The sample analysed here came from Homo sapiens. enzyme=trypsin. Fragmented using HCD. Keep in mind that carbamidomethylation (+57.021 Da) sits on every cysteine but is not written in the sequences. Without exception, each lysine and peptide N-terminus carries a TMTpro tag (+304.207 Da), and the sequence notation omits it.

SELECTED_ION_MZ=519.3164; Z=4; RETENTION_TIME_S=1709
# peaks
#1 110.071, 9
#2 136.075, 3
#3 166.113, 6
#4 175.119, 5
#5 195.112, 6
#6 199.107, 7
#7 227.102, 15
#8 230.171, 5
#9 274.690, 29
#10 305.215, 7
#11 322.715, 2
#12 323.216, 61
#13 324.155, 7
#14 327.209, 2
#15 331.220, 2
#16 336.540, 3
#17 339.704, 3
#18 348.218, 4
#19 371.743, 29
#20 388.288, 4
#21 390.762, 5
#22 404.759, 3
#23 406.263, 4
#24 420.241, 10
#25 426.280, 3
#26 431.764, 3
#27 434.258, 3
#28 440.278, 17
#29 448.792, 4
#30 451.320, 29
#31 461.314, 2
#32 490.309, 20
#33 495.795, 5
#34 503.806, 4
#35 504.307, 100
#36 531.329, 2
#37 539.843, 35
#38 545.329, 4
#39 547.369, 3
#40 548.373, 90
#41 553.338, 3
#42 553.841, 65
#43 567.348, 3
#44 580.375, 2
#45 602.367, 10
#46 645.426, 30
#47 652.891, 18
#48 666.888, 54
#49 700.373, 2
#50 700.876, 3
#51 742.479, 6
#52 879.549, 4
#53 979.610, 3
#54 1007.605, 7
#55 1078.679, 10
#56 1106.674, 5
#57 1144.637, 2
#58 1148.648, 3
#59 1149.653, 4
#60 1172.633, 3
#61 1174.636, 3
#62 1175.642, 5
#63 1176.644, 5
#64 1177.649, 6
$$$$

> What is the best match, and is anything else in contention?
RPHIAQVPEPPPK (very high)

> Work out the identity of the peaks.
110.07: imm(H) | 195.11: internal-PP | 199.11: internal-PE-28 | 227.10: internal-PE | 274.69: y2^2 | 305.22: intact tag | 323.22: y3^2 | 324.16: internal-PEP | 336.54: b6^3 | 339.70: b3-17^2 | 348.22: b3^2 | 371.74: y4^2 | 404.76: b4^2 | 431.76: b5-17^2 | 440.28: b5^2 | 451.32: y1 | 461.31: b1 | 495.80: b6-17^2 | 504.31: b6^2 | 545.33: b7-17^2 | 548.37: y2 | 553.84: b7^2 | 602.37: b8^2 | 645.43: y3 | 666.89: b9^2 | 742.48: y4 | 879.55: b5 | 979.61: a6 | 1007.61: b6 | 1078.68: a7 | 1106.67: b7

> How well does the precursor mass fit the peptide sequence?
The calculated m/z equals 519.3159; accordingly, the error equals +1.0 ppm.

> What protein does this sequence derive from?
Zinc fingers and homeoboxes protein 2 (ZHX2, Q9Y6X8), residues 420 to 432.